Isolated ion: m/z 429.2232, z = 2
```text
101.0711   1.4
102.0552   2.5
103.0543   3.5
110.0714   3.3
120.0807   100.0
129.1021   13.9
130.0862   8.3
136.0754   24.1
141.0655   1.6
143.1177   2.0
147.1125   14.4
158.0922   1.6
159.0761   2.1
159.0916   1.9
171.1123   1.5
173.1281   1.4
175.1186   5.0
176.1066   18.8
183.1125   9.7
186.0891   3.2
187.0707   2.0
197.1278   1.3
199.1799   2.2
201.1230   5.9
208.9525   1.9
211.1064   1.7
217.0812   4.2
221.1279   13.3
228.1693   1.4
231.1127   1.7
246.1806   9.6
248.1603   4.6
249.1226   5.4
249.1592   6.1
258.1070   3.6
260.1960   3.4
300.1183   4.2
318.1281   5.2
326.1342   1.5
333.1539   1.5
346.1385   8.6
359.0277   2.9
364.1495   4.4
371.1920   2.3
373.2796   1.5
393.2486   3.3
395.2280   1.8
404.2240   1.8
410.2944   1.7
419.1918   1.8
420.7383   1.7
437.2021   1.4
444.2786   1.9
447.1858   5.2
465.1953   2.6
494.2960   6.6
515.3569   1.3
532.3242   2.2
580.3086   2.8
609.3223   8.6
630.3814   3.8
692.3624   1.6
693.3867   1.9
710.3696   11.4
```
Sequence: FTDTFVK (prob. 99%)
Formula: C41H60N8O12
Matched intensity: 61%
Bonds covered: 6 of 6
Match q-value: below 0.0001
Protein: Eukaryotic translation initiation factor 3 subunit B (eIF3b, Q0E940)
Observed mass: 856.432 Da
Residues the ladder does not order: none
Assignments:
147.1125,y1 +K
246.1806,y2 +V
393.2486,y3 +F
494.2960,y4 +T
609.3223,y5 +D
710.3696,y6 +T
249.1226,b2 +FT
364.1495,b3 +D
465.1953,b4 +T
129.1021,y1-18
130.0862,y1-17
228.1693,y2-18
692.3624,y6-18
231.1127,b2-18
346.1385,b3-18
447.1858,b4-18
221.1279,a2
437.2021,a4
217.0812,int TD
300.1183,int TDT-18
318.1281,int TDT
120.0807,immonium F

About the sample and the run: Organism(s): Drosophila melanogaster. Proteins were digested with trypsin. Instrument used: Q Exactive. Fragmentation used: HCD.